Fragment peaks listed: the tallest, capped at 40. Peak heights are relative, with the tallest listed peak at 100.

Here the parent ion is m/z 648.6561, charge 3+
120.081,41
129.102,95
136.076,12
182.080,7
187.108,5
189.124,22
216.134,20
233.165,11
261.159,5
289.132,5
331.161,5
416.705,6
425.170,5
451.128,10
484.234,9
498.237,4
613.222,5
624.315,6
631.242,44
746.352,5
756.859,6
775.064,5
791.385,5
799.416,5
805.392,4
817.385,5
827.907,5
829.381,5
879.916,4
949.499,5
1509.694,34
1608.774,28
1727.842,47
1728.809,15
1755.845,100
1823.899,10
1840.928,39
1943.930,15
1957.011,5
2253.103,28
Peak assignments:
189.124 → y2 +LG
949.499 → y9
1728.809 → y15
216.134 → b2 +SK
331.161 → b3 +D
416.705 → b7 2+
498.237 → b8 2+ +Y
1509.694 → b13
1608.774 → b14 +V
1755.845 → b15 +F
746.352 → b13-H2O 2+
1727.842 → a15
233.165 → int FL-CO
261.159 → int FL
289.132 → int C[Carbamidomethyl]K
120.081 → immonium F
136.076 → immonium Y
Best match: SKDVC[Carbamidomethyl]KNYAEAKDVFLG
Estimated confidence: good
Molecular formula: C85H134N22O28S; Precursor mass error: +0.3 ppm; Matched intensity: 53%; Cleavages seen: 7 of 16; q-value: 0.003; Protein match: Albumin (ALB, P02768); Observed mass: 1942.946 Da; Order not shown by the fragments: S1-K2, V4-N7, A9-D13, L16-G17

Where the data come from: organism=Homo sapiens. Recorded for this sample: material: blood plasma; extract: acetonitrile precipitation and HLB solid-phase extraction (peptides). Which protease was used? None; the peptides were measured undigested. The instrument used was Q Exactive.